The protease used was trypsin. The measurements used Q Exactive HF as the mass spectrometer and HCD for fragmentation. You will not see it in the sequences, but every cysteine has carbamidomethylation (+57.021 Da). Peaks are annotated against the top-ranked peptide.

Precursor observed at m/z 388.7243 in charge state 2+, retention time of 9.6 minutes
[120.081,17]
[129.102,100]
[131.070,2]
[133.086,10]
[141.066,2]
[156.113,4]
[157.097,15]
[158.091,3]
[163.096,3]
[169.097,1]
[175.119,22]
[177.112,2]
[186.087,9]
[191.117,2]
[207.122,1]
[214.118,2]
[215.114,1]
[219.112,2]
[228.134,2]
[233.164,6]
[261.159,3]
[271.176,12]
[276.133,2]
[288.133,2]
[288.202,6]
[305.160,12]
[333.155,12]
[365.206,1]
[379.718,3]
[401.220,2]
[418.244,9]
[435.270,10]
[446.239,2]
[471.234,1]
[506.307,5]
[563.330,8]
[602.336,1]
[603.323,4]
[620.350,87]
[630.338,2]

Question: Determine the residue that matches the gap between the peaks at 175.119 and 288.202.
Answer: Delta = 113.083; match: leucine or isoleucine (L/I) (residue mass 113.084).

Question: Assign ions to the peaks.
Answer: 120.081 (imm F), 129.102 (a2+), 157.097 (b2+), 158.091 (y1-NH3+), 175.119 (y1+), 186.087 (GGA internal), 191.117 (AF-CO internal), 214.118 (b3+), 219.112 (AF internal), 233.164 (FI-CO internal), 261.159 (FI internal), 271.176 (y2-NH3+), 276.133 (GAF internal), 288.202 (y2+), 333.155 (GGAF internal), 379.718 (parent-H2O++), 418.244 (y3-NH3+), 435.270 (y3+), 471.234 (b6-H2O+), 506.307 (y4+), 563.330 (y5+), 603.323 (y6-NH3+), 620.350 (y6+)

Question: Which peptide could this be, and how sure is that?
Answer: GVGGAFIR - 99%

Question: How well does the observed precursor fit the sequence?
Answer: The m/z should be 388.7243 in theory, so the error is 0.0 ppm.

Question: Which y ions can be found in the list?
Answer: y1, y2, y3, y4, y5 and y6.

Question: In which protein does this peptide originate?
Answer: Inactive poly [ADP-ribose] polymerase RCD1 (RCD1, Q8RY59), residues 349 to 356; the same sequence is also encoded elsewhere (other genes: 4).